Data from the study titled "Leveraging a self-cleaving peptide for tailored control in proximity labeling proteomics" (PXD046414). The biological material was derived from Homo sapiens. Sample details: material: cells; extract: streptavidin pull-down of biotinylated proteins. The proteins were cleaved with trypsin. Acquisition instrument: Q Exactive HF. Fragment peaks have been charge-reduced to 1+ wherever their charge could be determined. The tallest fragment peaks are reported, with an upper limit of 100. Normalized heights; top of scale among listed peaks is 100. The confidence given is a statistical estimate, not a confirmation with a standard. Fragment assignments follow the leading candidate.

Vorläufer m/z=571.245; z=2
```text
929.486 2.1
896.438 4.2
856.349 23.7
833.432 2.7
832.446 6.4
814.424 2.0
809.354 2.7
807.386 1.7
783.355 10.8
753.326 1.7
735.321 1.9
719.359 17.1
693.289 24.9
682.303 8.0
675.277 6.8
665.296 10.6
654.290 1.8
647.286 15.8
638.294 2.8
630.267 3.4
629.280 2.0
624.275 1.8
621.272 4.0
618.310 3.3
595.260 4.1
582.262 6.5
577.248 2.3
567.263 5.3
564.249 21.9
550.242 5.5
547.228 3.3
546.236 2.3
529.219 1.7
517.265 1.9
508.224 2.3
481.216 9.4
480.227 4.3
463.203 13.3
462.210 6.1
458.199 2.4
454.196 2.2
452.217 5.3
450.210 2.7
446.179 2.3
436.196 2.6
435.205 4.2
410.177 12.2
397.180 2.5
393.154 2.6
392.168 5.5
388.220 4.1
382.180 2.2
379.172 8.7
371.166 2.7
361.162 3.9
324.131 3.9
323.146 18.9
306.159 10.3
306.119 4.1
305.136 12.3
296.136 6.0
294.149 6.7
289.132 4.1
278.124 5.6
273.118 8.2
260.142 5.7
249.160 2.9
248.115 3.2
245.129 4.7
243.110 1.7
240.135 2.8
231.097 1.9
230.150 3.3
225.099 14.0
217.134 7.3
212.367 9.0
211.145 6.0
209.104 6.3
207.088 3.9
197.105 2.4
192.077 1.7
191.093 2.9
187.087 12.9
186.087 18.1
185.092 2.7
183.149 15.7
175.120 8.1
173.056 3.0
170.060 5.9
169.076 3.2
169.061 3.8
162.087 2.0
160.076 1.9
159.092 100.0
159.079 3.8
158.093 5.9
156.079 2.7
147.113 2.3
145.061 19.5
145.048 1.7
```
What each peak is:
  175.12 y1 +R
  306.16 y2 +M
  435.21 y3 +E
  564.25 y4 +E
  693.29 y5 +E
  856.35 y6 +Y
  173.06 b2 +GD
  158.09 y1-NH3
  289.13 y2-NH3
  546.24 y4-H2O
  547.23 y4-NH3
  675.28 y5-H2O
  145.06 a2
Best candidate: GDLYEEEMR
Confidence: high, 99%
PTMs: none
Calculated monoisotopic mass: 1140.4757 Da
Cleavages seen: 7 of 8
Taxon: Homo sapiens
Observed mass: 1140.475 Da
Peptide ends: one end was not made by the enzyme
Order not shown by the fragments: G1-D2